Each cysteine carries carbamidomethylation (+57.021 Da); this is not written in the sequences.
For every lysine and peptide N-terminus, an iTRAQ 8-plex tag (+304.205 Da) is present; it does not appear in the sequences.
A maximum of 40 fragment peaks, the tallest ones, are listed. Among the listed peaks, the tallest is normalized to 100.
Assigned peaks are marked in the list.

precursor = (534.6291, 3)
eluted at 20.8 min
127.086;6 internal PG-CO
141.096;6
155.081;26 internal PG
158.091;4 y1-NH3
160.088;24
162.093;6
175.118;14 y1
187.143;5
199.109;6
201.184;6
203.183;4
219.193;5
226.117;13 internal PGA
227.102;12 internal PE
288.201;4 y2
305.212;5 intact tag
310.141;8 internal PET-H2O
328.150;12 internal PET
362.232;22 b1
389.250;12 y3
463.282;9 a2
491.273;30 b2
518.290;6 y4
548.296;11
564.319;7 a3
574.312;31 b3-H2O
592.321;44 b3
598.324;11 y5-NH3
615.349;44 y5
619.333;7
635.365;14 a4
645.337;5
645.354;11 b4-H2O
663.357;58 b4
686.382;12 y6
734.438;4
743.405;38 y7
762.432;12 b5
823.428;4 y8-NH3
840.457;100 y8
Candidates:
  GETAVPGAPETLR, confident
Chemical formula: C62[13C]7H116N19[15N]O23
Calculated monoisotopic mass: 1600.8727 Da
Protein: Glycerol-3-phosphate phosphatase (Pgp, Q8CHP8)
Protein positions: 42-54
Organism: Mus musculus

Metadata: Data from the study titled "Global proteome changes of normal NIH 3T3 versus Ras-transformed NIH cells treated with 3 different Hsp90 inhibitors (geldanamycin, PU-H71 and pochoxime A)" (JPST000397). Sample species: Mus musculus. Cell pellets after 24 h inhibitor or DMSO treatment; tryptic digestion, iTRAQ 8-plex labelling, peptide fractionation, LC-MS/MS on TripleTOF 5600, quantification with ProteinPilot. The sample: material: cultured fibroblast cells; time: 24 h treatment; medium: DMEM with 10% fetal bovine serum; mixed in run: normal NIH-3T3 and Ras-transformed NIH-3T3 cells treated with vehicle (DMSO), geldanamycin, PU-H71 or pochoxime A. Protein digestion was performed with trypsin. MS used: TripleTOF 5600.